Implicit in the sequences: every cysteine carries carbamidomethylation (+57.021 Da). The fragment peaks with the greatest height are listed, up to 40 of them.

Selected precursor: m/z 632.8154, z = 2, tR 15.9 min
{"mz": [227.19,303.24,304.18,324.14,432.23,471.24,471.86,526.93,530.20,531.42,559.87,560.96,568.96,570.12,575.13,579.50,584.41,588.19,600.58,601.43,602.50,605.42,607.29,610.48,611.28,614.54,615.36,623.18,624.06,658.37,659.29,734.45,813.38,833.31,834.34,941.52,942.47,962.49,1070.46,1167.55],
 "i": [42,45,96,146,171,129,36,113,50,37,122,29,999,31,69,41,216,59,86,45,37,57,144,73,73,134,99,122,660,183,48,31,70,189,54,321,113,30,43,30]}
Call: PPEPGEPEERK
Chance of being right: 99%
Not ruled out: n/a
Modifications: none; Elemental formula: C54H85N15O20; Monoisotopic mass: 1263.6095 Da; Mass error: +5.3 ppm; Intensity explained: 54%; Backbone bonds with an ion: 7 of 10; Peptide ends: one end was not made by the enzyme
Assignments: 303.24 y2; 432.23 y3; 658.37 y5; 941.52 y8; 471.24 y8++; 1070.46 y9; 1167.55 y10; 584.41 y10++; 324.14 b3; 607.29 b6; 833.31 b8; 962.49 b9; 559.87 b10++; 526.93 y9-H2O++; 624.06 precursor-H2O++; 659.29 y5 13C; 834.34 b8 13C; 942.47 y8 13C

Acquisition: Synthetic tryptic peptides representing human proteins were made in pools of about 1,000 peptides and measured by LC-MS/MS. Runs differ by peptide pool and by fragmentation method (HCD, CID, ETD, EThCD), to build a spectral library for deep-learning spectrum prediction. Conditions of this sample: run type: standard; material: synthetic tryptic peptide pool. Setup: Orbitrap Fusion ETD, CID. The fragment scans are low resolution (about ±0.5 m/z). Sample: chemically synthesised peptides.